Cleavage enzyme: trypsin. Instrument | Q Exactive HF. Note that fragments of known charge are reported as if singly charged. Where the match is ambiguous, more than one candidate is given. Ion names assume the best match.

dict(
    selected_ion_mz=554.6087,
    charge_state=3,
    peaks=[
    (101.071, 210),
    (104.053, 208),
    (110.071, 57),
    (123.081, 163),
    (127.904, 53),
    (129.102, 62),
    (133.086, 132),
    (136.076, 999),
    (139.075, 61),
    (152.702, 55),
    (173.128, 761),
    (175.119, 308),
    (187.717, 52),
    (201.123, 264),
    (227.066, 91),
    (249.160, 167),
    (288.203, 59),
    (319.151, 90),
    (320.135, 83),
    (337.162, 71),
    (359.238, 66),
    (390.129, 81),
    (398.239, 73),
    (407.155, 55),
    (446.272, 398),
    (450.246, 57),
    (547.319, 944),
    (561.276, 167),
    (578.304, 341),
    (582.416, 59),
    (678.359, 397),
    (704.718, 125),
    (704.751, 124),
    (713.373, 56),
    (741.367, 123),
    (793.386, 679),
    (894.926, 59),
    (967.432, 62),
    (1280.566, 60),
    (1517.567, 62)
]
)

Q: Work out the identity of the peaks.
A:
175.12  y(1) +R
288.20  y(2) +I
359.24  y(3) +A
446.27  y(4) +S
547.32  y(5) +T
678.36  y(6) +M
793.39  y(7) +D
337.16  b(3) +QAH
450.25  b(4) +L
578.30  b(5) +Q
741.37  b(6) +Y
319.15  b(3)-H2O
320.14  b(3)-NH3
561.28  b(5)-NH3
967.43  b(8)-NH3
101.07  a(1)
713.37  a(6)
407.16  internal-YQD
104.05  immonium M
110.07  immonium H
136.08  immonium Y

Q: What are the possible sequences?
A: QAHLQYQDMTSAIR, 99%

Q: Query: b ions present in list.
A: b3, b4, b5 and b6.